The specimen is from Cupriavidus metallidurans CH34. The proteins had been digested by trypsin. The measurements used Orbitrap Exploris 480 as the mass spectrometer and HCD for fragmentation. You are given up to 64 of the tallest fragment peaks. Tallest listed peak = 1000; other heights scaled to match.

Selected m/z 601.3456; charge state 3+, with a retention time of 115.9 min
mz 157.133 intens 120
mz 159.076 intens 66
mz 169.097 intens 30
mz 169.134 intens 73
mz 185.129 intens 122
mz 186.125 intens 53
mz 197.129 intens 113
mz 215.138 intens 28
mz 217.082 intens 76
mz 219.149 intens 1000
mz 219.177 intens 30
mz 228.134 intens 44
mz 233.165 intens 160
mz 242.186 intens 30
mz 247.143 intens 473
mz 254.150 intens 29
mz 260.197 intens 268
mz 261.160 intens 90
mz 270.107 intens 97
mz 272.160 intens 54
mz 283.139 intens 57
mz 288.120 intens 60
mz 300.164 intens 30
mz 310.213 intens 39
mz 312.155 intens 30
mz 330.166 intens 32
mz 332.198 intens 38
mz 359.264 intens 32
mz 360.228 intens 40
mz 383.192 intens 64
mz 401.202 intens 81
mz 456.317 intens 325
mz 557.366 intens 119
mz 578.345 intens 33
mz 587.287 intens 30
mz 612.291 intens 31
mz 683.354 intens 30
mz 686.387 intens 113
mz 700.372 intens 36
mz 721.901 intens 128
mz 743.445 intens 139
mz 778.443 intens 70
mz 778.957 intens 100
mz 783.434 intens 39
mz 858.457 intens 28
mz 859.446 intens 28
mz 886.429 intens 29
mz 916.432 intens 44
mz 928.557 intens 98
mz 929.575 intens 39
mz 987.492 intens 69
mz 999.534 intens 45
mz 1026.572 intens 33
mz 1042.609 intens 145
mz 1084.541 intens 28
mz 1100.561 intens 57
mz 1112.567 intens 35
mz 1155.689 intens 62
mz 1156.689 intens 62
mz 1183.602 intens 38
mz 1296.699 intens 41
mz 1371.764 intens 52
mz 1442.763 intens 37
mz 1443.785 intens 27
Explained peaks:
- 157.133: int LA-CO
- 159.076: int AS
- 169.134: int PV-CO
- 185.129: int LA
- 197.129: int PV
- 217.082: int SE
- 219.149: a2
- 228.134: int IN
- 233.165: int FL-CO
- 242.186: y2-H2O
- 247.143: b2
- 254.150: int LAS-H2O
- 260.197: y2
- 261.160: int FL
- 270.107: int ASE-H2O
- 272.160: int LAS
- 288.120: int ASE
- 300.164: int NK[Carbamidomethyl]
- 310.213: int PVI
- 312.155: int SEI-H2O
- 330.166: int SEI
- 332.198: int FLA
- 359.264: y3
- 360.228: b3
- 401.202: int LASE
- 456.317: y4
- 557.366: y5
- 578.345: y9 2+
- 686.387: y11 2+
- 721.901: y12 2+
- 743.445: y6
- 778.443: y13 2+
- 928.557: y7
- 1042.609: y8
- 1155.689: y9
- 1156.689: y9 13C
- 1371.764: y11
- 1443.785: b12
Suggested sequence: VFLASEINK[Carbamidomethyl]WTPVIK (fairly high, 90%)
Precursor error: +0.6 ppm | Bond coverage: 11 of 14 | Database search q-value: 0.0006 | From protein: Extra-cytoplasmic Solute Receptor (bug, Q1LS60) | Location: 307-321 | Neutral mass: 1801.015 Da